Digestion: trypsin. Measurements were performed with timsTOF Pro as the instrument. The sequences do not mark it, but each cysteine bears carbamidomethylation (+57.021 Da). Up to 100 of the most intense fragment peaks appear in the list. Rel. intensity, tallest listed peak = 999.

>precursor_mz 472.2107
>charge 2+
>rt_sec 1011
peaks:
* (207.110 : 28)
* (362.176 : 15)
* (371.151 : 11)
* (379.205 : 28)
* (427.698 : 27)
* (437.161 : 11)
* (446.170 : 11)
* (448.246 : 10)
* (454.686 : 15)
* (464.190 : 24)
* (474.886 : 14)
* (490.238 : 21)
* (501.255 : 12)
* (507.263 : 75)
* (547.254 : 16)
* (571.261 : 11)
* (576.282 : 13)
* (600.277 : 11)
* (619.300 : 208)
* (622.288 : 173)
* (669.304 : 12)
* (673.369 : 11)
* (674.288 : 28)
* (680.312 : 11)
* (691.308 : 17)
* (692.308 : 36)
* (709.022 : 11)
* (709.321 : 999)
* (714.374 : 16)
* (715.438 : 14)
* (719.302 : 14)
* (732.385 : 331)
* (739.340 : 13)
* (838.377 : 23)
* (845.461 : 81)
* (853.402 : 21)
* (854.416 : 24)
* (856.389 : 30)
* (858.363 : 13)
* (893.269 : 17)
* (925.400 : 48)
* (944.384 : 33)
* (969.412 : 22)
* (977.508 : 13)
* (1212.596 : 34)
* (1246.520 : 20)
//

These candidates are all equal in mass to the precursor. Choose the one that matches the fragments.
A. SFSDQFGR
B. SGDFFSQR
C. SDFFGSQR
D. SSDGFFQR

A, i.e. SFSDQFGR. Totals of matched b and y ions: 6 for A, 1 for B, 1 for C and 1 for D.

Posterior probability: 99%
Fragment annotation: y3 379.205 | y4 507.263 | y5 622.288 | y6 709.321 | y7 856.389 | b4 437.161 | y3-NH3 362.176 | y4-NH3 490.238 | y6-H2O 691.308 | y7-H2O 838.377 | a2 207.110